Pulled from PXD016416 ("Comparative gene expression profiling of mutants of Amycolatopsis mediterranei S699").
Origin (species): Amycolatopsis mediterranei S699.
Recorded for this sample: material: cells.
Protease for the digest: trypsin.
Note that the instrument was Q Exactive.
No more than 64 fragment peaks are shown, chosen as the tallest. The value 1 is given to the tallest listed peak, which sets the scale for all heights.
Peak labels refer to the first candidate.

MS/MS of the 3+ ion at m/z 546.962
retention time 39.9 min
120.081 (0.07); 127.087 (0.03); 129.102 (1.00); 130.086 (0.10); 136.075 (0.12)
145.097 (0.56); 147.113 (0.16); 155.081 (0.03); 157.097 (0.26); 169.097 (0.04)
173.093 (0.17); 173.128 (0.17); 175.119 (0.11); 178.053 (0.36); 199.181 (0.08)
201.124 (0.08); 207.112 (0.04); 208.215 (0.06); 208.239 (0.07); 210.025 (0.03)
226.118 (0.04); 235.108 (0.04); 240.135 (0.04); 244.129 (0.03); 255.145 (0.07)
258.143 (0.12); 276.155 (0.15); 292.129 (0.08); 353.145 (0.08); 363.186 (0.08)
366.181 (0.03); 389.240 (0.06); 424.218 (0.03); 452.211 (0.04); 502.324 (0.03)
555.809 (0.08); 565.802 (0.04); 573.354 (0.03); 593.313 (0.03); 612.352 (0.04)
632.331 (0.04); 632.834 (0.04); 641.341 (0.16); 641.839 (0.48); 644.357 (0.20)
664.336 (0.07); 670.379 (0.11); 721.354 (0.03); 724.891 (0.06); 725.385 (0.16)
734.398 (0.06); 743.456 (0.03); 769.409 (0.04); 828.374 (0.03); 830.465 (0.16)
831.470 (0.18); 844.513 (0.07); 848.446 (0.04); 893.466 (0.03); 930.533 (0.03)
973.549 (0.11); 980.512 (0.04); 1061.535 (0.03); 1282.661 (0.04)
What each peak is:
- 147.113: y1 +K
- 276.155: y2 +E
- 389.240: y3 +I
- 502.324: y4 +L
- 573.354: y5 +A
- 743.456: y7 +GL
- 844.513: y8 +T
- 973.549: y9 +E
- 555.809: y10++ +H
- 612.352: y11++ +L
- 769.409: y14++ +AQD
- 173.093: b2 +TA
- 129.102: y1-H2O
- 130.086: y1-NH3
- 258.143: y2-H2O
- 724.891: y13-H2O++
- 725.385: y13-NH3++
- 155.081: b2-H2O
- 145.097: a2
Shortlist:
1) TAQDLHETGLALIEK, 99%
Formula: C71H119N19O25
Calculated mass: 1637.8625 Da
Backbone bonds with an ion: 12 of 14
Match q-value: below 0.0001
Organism: Amycolatopsis mediterranei
Order not shown by the fragments: Q3-D4, G9-L10